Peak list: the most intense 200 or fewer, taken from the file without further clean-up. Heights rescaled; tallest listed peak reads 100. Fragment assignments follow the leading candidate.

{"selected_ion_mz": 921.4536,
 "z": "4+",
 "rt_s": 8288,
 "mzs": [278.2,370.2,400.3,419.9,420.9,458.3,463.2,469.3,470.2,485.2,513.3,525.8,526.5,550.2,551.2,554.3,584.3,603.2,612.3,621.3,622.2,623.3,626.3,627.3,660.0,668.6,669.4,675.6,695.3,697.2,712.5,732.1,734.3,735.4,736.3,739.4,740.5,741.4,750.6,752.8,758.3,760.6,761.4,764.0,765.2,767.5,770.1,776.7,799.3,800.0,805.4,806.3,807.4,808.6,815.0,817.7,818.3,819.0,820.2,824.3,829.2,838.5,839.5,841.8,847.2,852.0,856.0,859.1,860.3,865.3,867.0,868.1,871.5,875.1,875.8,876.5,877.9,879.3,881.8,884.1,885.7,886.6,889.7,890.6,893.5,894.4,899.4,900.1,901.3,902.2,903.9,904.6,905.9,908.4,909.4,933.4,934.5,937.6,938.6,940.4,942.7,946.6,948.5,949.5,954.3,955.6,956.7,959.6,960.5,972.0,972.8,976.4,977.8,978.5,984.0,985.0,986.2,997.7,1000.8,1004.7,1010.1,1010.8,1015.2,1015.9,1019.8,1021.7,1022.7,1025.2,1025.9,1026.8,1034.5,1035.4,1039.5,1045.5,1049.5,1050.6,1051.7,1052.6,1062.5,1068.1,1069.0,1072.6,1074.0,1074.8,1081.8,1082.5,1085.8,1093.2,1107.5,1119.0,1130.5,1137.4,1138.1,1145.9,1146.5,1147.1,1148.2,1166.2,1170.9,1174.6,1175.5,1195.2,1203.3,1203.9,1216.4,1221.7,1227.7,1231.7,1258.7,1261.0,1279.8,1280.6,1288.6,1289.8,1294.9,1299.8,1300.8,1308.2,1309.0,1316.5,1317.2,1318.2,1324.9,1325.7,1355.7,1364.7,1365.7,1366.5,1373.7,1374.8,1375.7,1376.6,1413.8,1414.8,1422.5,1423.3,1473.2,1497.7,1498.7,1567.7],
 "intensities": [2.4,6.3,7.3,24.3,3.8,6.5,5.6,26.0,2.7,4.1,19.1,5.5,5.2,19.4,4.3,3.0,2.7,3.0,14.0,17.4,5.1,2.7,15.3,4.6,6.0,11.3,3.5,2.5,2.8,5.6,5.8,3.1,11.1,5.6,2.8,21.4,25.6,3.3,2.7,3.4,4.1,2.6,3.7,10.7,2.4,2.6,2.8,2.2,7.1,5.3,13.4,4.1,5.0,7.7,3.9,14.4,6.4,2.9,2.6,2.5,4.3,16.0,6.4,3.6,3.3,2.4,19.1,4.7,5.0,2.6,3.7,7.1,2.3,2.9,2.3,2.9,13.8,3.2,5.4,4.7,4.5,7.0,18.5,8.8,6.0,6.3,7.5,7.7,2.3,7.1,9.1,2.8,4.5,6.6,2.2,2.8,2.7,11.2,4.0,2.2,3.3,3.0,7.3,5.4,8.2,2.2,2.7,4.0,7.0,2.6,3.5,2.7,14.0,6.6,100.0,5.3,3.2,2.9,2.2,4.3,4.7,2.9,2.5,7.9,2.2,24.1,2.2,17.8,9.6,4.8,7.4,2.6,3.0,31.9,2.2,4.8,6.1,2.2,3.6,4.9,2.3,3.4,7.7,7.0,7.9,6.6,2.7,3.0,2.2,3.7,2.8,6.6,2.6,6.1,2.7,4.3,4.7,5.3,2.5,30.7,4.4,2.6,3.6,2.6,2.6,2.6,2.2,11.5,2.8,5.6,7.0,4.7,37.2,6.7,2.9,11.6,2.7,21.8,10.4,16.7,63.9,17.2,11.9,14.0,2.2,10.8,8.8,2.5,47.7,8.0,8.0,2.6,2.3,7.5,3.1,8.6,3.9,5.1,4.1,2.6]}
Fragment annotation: {"463.2": "y(3)+ +C[+57.0215]QR", "550.2": "y(4)+ +S", "621.3": "y(5)+ +A", "734.3": "y(6)+ +L", "805.4": "y(7)+ +A", "933.4": "y(8)+ +Q", "1034.5": "y(9)+ +T", "1025.2": "y(18)++", "764.0": "y(20)+++ +QI", "1231.7": "y(22)++ +N[+0.9840]G", "1288.6": "y(23)++ +N", "1317.2": "y(24)++ +G", "1373.7": "y(25)++ +I", "1423.3": "y(26)++ +V", "458.3": "b(2)+ +[+229.1629]-NN", "626.3": "b(4)+ +PA", "739.4": "b(5)+ +I", "838.5": "b(6)+ +V", "419.9": "b(6)++", "937.6": "b(7)+ +V", "469.3": "b(7)++", "1050.6": "b(8)+ +I", "1221.7": "b(10)+ +GN", "1308.2": "y(24)-H2O++", "1364.7": "y(25)-H2O++", "551.2": "y(4)+ M+1", "622.2": "y(5)+ M+1", "627.3": "b(4)+ M+1", "735.4": "y(6)+ M+1", "806.3": "y(7)+ M+1", "839.5": "b(6)+ M+1", "938.6": "b(7)+ M+1", "1035.4": "y(9)+ M+1"}
What it could be:
  [+229.1629]-NNPAIVVIGNN[+0.9840]GQINYDHQNDGATQALASC[+57.0215]QR	35%
  [+229.1629]-NNPAIVVIGNNGQIN[+0.9840]YDHQNDGATQALASC[+57.0215]QR	25%
  [+229.1629]-NNPAIVVIGN[+0.9840]NGQINYDHQNDGATQALASC[+57.0215]QR	10%
  [+229.1629]-NNPAIVVIGNNGQ[+0.9840]INYDHQNDGATQALASC[+57.0215]QR	5%
The fragments leave the site open.

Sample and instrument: This one is from Mus musculus. The study tests whether alternative complement pathway factor B (Cfb) is needed for sub-RPE deposit formation in Efemp1 R345W knock-in mice, a model with features of age-related macular degeneration. Eye proteomes from aged mice of different genotypes were compared by TMT11 multiplexed quantitative proteomics. All runs are fractions of one pooled labelled sample. Whole eyes minus lens; reduction, alkylation, ethanol-chloroform precipitation, trypsin digestion, TMT11 labelling, pooled, high-pH reversed-phase fractionation into 12 fractions, SPS-MS3 on Orbitrap Fusion Lumos. The digest was prepared with trypsin. Data were collected with CID fragmentation on Orbitrap Fusion Lumos. Fragment tolerance: 0.5 m/z.